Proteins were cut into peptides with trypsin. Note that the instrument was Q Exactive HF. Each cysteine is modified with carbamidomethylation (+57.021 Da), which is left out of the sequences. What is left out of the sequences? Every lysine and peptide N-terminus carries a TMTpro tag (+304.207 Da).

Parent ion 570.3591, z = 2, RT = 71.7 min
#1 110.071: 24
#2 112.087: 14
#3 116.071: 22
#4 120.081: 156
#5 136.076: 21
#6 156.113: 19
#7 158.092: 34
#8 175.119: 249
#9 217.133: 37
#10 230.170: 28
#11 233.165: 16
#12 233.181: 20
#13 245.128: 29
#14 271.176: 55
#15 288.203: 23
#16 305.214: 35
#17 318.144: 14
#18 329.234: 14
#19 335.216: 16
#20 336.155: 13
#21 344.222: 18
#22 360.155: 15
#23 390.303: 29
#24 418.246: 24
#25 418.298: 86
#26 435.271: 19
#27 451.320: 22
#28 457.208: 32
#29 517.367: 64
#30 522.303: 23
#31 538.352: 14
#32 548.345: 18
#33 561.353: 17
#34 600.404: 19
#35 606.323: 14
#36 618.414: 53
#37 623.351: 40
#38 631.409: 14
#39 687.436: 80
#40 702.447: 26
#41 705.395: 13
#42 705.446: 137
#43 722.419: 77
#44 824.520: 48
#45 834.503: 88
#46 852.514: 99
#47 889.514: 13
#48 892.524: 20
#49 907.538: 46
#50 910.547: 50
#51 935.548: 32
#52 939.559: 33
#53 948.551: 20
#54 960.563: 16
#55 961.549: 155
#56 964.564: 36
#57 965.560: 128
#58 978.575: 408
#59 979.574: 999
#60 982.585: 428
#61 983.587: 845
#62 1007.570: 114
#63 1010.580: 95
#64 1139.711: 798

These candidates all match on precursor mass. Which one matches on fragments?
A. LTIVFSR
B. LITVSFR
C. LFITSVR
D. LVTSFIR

Final answer: D, LVTSFIR. Matched b and y ions stand at 3 for A, 3 for B, 3 for C and 11 for D.

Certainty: 0.99
Peak assignments: {"imm(R-17)": 112.087, "imm(F)": 120.081, "y1-17": 158.092, "y1": 175.119, "y2-17": 271.176, "y2": 288.203, "tag ion": 305.214, "int. TSF-18": 318.144, "int. TSF": 336.155, "a1": 390.303, "y3-17": 418.246, "b1": 418.298, "y3": 435.271, "b2": 517.367, "y4": 522.303, "p-18^2+": 561.353, "b3-18": 600.404, "y5-17": 606.323, "b3": 618.414, "y5": 623.351, "b4-18": 687.436, "y6-17": 705.395, "b4": 705.446, "y6": 722.419, "a5": 824.520, "b5-18": 834.503, "b5": 852.514, "p": 1139.711}